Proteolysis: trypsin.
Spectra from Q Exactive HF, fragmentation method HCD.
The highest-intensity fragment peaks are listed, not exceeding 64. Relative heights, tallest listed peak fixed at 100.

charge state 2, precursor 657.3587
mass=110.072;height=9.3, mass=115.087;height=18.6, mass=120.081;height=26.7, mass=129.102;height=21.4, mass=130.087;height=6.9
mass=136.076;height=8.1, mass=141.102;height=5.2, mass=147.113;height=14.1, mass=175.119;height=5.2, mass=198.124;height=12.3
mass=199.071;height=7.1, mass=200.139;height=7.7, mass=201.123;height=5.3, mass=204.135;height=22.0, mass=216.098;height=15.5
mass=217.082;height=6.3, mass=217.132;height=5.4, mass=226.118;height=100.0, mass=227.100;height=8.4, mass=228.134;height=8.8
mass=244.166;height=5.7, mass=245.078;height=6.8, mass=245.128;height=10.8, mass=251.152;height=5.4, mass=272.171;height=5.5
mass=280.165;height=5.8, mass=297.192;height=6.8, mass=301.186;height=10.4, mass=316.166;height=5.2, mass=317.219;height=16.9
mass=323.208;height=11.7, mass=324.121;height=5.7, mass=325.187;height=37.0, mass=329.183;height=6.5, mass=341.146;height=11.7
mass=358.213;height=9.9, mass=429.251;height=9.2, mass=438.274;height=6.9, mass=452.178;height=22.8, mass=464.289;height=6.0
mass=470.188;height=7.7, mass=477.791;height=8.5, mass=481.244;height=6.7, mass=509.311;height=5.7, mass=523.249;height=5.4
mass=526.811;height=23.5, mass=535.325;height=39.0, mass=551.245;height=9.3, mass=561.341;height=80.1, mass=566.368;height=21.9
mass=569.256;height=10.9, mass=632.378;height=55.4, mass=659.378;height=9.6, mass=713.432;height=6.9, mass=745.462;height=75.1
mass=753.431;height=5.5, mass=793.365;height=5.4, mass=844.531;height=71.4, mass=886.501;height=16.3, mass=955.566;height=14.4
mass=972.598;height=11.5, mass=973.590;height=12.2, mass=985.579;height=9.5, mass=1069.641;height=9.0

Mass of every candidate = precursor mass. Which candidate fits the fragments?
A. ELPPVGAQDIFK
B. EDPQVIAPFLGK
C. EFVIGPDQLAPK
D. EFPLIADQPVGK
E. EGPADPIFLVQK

The answer is B. Compare the matched b and y ions: 1 for A, 14 for B, 2 for C, 2 for D and 3 for E.

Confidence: high
Peaks accounted for:
- 120.08: immonium F
- 129.10: y1-18
- 130.09: y1-17
- 147.11: y1
- 198.12: internal PQ-28
- 200.14: internal QV-28
- 204.14: y2
- 217.08: a2
- 217.13: internal PF-28
- 226.12: internal PQ
- 228.13: internal QV
- 245.08: b2
- 245.13: internal PF
- 316.17: internal APF
- 317.22: y3
- 324.12: b3-18
- 325.19: internal PQV
- 341.15: internal DPQ
- 358.21: internal PFL
- 429.25: internal IAPF
- 438.27: internal PQVI
- 452.18: b4-18
- 464.29: y4
- 470.19: b4
- 509.31: internal PQVIA
- 526.81: y10-17(2+)
- 535.33: y10(2+)
- 551.25: b5-18
- 561.34: y5
- 569.26: b5
- 632.38: y6
- 745.46: y7
- 844.53: y8
- 955.57: y9-17
- 972.60: y9
- 1069.64: y10